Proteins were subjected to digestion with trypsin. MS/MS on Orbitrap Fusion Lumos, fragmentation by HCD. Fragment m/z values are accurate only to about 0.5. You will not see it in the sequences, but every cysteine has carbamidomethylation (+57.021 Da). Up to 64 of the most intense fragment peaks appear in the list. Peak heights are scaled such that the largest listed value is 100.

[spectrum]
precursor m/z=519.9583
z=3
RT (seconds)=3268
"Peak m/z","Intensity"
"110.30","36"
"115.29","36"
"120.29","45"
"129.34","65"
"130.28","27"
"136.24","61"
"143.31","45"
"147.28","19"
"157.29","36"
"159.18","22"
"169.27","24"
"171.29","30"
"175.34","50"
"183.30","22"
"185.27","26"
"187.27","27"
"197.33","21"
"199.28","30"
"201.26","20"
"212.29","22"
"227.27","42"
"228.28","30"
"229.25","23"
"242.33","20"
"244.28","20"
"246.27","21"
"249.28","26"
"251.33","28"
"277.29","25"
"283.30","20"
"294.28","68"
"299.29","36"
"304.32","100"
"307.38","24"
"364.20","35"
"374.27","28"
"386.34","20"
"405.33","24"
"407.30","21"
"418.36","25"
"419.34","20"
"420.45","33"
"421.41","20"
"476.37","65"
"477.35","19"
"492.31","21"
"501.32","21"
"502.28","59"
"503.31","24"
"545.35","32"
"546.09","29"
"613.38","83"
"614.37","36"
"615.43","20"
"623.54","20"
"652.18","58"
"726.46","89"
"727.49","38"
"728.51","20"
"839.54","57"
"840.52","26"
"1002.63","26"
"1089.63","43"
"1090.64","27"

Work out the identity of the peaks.
175.34 y1 +R; 419.34 y3 +LM; 476.37 y4 +G; 613.38 y5 +H; 307.38 y5++; 726.46 y6 +I; 839.54 y7 +I; 420.45 y7++; 1002.63 y8 +Y; 502.28 y8++; 1089.63 y9 +S; 545.35 y9++; 623.54 y11++ +GV; 652.18 y12++ +G; 110.30 immonium H; 136.24 immonium Y; 477.35 y4 isotope; 614.37 y5 isotope; 727.49 y6 isotope; 840.52 y7 isotope; 1090.64 y9 isotope

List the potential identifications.
AALGGVSYIIHGLMR
Certainty: 99%